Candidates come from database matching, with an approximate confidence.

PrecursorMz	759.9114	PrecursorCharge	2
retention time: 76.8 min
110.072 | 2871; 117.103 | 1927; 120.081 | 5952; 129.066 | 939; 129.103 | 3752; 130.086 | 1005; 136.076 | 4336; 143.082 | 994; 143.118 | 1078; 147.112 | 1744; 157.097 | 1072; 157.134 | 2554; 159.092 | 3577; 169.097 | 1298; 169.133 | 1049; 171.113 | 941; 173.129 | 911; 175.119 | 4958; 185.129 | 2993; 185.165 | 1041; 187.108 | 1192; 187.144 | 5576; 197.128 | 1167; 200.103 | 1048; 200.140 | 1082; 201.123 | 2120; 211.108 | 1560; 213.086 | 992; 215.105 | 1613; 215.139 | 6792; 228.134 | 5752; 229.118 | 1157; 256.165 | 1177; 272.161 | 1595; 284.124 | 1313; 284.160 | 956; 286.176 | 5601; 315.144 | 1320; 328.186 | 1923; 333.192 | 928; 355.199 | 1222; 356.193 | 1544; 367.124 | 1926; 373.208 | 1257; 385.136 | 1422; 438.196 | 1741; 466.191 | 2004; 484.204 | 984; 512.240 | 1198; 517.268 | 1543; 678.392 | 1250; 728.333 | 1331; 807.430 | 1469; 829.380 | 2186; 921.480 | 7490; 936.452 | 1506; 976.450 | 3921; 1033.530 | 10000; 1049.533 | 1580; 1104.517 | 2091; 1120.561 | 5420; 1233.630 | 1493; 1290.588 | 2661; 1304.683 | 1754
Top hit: TLALSPEEGFVLSR, 99%
Intensity explained: 36%; Bonds covered: 7 of 13; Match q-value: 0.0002; Source protein: Uncharacterized protein (MXAN_7065, Q1CWP5); Measured neutral mass: 1517.808 Da; Order taken from the database: T1-L2, P6-E7, G9-S13
Peak assignments: 1033.530 is y9 | 215.139 is b2 | 120.081 is imm. F | 286.176 is b3 | 187.144 is a2 | 1120.561 is y10 | 175.119 is y1 | 1304.683 is y12 | 272.161 is int ALS | 517.268 is y9++ | 807.430 is y7 | 678.392 is y6 | 197.128 is b2-H2O

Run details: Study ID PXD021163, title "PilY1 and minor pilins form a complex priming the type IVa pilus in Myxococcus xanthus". Sample organism: Myxococcus xanthus DK 1622. Proteolysis: trypsin. Measurements were performed with Q Exactive as the instrument.